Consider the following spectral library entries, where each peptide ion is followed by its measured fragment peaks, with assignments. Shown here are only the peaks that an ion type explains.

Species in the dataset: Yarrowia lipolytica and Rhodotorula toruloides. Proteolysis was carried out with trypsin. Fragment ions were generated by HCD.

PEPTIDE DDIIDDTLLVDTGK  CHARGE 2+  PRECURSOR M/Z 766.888
129.102	149	y1-H2O+
147.112	107	y1+
186.124	75	y2-H2O+
199.180	170	int II-CO
227.174	95	int II
231.061	181	b2+
305.180	175	y3+
316.150	87	a3+
344.144	497	b3+
420.207	298	y4+
519.273	243	y5+
632.363	204	y6+
745.438	179	y7+
846.486	195	y8+
883.414	89	b8-H2O+
961.518	264	y9+
1076.544	999	y10+
1189.628	747	y11+
ID confidence: 99%

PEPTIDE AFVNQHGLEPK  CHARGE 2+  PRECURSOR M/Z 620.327
110.071	27	immonium H
120.080	179	immonium F
129.102	86	y1-H2O+
147.112	68	y1+
191.118	496	a2+
214.118	42	int VN
219.112	472	b2+
226.155	128	y2-H2O+
243.108	34	int NQ
244.165	999	y2+
318.181	109	b3+
342.177	24	int VNQ
355.197	131	y3-H2O+
373.208	70	y3+
432.225	39	b4+
437.213	108	int HGLE
453.227	23	y8-NH3++
461.741	244	y8++
486.292	31	y4+
502.763	61	y9-NH3++
511.275	536	y9++
543.313	242	y5+
560.284	48	b5+
576.297	27	y10-NH3++
584.809	215	y10++
611.323	66	precursor-H2O++
611.814	261	precursor-NH3++
669.347	67	a6+
680.372	321	y6+
697.341	122	b6+
754.365	72	b7+
790.415	36	y7-H2O+
791.404	55	y7-NH3+
808.430	154	y7+
839.454	34	a8+
850.416	29	b8-NH3+
867.445	162	b8+
904.461	26	y8-H2O+
905.444	42	y8-NH3+
922.472	608	y8+
968.491	78	a9+
978.471	27	b9-H2O+
979.462	88	b9-NH3+
996.487	818	b9+
1021.539	428	y9+
ID confidence: 99%

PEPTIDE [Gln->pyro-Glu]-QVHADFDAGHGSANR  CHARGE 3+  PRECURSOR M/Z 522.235
110.070	667	immonium H
120.080	58	immonium F
175.118	114	y1+
209.102	97	int HA
320.169	118	a3+
321.158	621	y6++
332.150	120	b6-H2O++
348.165	347	b3+
349.669	180	y7++
360.200	57	y3+
376.181	73	y8-H2O++
385.187	523	y8++
419.201	102	b4+
442.701	70	y9++
447.228	144	y4+
452.199	506	y13+++
504.250	999	y5+
516.232	636	y10++
531.222	100	b10++
534.229	152	b5+
573.747	285	y11++
600.260	82	y12-H2O++
609.265	511	y12++
641.306	127	y6+
668.792	103	y13-H2O++
677.794	535	y13++
698.325	174	y7+
769.371	149	y8+
796.322	277	b7+
867.353	76	b8+
884.387	85	y9+
924.380	240	b9+
1146.487	72	y11+
ID confidence: 99%

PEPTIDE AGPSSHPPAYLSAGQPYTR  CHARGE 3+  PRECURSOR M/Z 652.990
110.070	98	immonium H
131.081	71	int SA-CO
136.075	299	immonium Y
159.076	111	int SA
175.119	119	y1+
268.645	97	y4++
276.165	60	y2+
409.181	61	int PSSH
439.228	91	y3+
519.250	191	y4-NH3+
536.283	995	y4+
539.769	64	b11++
574.281	119	b12-H2O++
664.341	168	y5+
701.850	58	y13-H2O++
704.338	62	y6-NH3+
710.858	90	y13++
721.362	773	y6+
792.397	494	y7+
802.384	270	b9+
862.410	65	y8-NH3+
879.430	999	y8+
965.445	600	b10+
992.513	158	y9+
1078.534	177	b11+
1147.549	65	b12-H2O+
1165.567	90	b12+
1293.613	101	b14+
ID confidence: 99%

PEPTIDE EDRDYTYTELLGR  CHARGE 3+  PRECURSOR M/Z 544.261
136.075	999	immonium Y
175.118	185	y1+
232.140	139	y2+
344.702	84	y6++
345.224	390	y3+
458.307	320	y4+
538.261	182	precursor-H2O+++
587.351	348	y5+
679.263	81	b5+
688.399	422	y6+
762.300	228	b6-H2O+
780.317	296	b6+
851.463	105	y7+
943.370	197	b7+
1044.419	88	b8+
1173.464	127	b9+
ID confidence: 99%